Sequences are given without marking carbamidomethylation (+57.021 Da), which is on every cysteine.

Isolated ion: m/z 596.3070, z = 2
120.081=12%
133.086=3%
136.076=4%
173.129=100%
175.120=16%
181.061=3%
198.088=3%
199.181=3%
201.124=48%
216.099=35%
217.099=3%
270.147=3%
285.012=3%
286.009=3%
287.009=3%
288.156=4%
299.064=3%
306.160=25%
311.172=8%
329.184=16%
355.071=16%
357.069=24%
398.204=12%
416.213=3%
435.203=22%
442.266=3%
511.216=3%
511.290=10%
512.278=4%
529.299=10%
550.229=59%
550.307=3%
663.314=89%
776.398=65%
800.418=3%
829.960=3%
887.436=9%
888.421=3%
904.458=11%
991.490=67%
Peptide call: SLSQLLDEMR (0.99)
Error: +2.5 ppm
Explained intensity: 87%
Bond coverage: 8 of 9
Protein match: Adrenocortical dysplasia protein homolog (ACD, Q96AP0)
Location: 167-176
Taxon: Homo sapiens
Residues the ladder does not order: S1-L2
Ion assignments: a2 (173.129); y1 (175.120); int(SQ-H2O) (198.088); b2 (201.124); int(SQ) (216.099); int(SQ) isotope (217.099); b3-H2O (270.147); b3 (288.156); y2 (306.160); int(LSQ-H2O) (311.172); int(LSQ) (329.184); b4-H2O (398.204); b4 (416.213); y3 (435.203); int(LSQL) (442.266); b5-H2O (511.290); b5-NH3 (512.278); b5 (529.299); y4 (550.229); y5 (663.314); y6 (776.398); y7-NH3 (887.436); y7 (904.458); y8 (991.490)

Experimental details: The specimen is from Homo sapiens. The experiment used HCD for fragmentation.